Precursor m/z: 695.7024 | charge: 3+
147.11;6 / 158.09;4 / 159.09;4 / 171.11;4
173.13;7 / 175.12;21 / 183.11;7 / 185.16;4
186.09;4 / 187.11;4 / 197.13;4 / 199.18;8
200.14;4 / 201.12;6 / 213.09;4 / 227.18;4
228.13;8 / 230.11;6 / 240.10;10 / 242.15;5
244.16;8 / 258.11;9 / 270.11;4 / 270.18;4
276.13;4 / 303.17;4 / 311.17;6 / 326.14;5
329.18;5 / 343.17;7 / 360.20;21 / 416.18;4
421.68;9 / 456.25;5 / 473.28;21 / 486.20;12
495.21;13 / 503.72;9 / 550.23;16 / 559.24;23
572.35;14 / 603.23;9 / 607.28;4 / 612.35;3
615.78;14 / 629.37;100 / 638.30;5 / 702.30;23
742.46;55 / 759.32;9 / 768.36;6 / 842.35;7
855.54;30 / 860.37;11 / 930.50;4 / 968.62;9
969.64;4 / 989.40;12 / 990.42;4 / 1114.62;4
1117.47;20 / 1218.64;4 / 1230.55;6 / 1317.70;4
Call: M[Oxidation]GHNFVGTEQLLLGVIGQR, probability 99%
Modified residues: oxidation on M1
Error: +0.8 ppm
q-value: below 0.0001
From protein: ATP-dependent clp protease ATP-binding subunit (clpC, A0A6B9XNB8)
Order taken from the database: M1-F5, G17-Q18
Labelled peaks: 629.37 y6 | 742.46 y7 | 855.54 y8 | 559.24 b10++ | 702.30 b6 | 360.20 y3 | 175.12 y1 | 473.28 y4 | 1117.47 b10 | 550.23 b10-H2O++ | 572.35 y5 | 615.78 b11++ | 495.21 b9++ | 486.20 b9-H2O++ | 989.40 b9 | 860.37 b8 | 240.10 int. EQ-H2O | 603.23 b5 | 759.32 b7 | 258.11 int. EQ | 968.62 y9 | 421.68 b8-H2O++ | 199.18 int. LL-CO | 842.35 b8-H2O | 343.17 y3-NH3 | 1230.55 b11 | 230.11 int. EQ-CO | 242.15 int. QL | 638.30 b6-CH4SO | 456.25 y4-NH3 | 416.18 int. GTEQ | 171.11 int. LG | 186.09 int. GQ | 270.18 int. LGV | 227.18 int. LL | 158.09 y1-NH3 | 612.35 y6-NH3

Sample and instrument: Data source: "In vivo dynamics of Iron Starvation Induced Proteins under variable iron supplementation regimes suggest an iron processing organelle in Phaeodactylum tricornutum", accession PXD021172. Species: Phaeodactylum tricornutum. Conditions of this sample: material: cells. The peptides come from proteins digested with trypsin. Instrument: Q Exactive Plus.